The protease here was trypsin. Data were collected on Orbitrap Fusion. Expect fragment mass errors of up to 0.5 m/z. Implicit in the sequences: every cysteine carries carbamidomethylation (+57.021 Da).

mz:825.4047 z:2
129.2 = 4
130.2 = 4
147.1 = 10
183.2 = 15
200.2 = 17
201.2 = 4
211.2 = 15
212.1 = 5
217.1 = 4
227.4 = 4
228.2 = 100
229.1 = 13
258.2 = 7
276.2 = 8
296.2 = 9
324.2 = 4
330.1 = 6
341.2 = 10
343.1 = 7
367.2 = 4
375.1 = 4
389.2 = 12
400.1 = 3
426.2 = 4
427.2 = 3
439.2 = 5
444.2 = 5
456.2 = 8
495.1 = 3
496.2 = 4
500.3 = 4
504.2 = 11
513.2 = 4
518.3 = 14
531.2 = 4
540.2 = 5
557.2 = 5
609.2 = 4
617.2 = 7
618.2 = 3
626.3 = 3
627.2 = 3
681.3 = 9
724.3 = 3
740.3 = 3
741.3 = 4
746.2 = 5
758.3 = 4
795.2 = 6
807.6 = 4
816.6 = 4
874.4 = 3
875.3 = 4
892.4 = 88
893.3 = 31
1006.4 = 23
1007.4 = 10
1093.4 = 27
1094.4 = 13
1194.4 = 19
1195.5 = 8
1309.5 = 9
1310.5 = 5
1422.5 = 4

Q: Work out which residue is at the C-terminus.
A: Lysine, i.e. K.

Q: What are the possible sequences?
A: LNLDTSNPNYELEK
Reliability: almost certain, 99%

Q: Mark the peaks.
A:
| m/z | ion |
|---|---|
| 129.2 | y1-H2O |
| 130.2 | y1-NH3 |
| 147.1 | y1 |
| 200.2 | a2 |
| 211.2 | b2-NH3 |
| 228.2 | b2 |
| 258.2 | y2-H2O |
| 276.2 | y2 |
| 324.2 | b3-NH3 |
| 341.2 | b3 |
| 389.2 | y3 |
| 439.2 | b4-NH3 |
| 456.2 | b4 |
| 500.3 | y4-H2O |
| 504.2 | y8²⁺ |
| 518.3 | y4 |
| 540.2 | b5-NH3 |
| 557.2 | b5 |
| 626.3 | b6-H2O |
| 681.3 | y5 |
| 740.3 | b7-H2O |
| 741.3 | b7-NH3 |
| 758.3 | b7 |
| 795.2 | y6 |
| 874.4 | y7-H2O |
| 875.3 | y7-NH3 |
| 892.4 | y7 |
| 893.3 | y7+i |
| 1006.4 | y8 |
| 1007.4 | y8+i |
| 1093.4 | y9 |
| 1094.4 | y9+i |
| 1194.4 | y10 |
| 1195.5 | y10+i |
| 1309.5 | y11 |
| 1310.5 | y11+i |
| 1422.5 | y12 |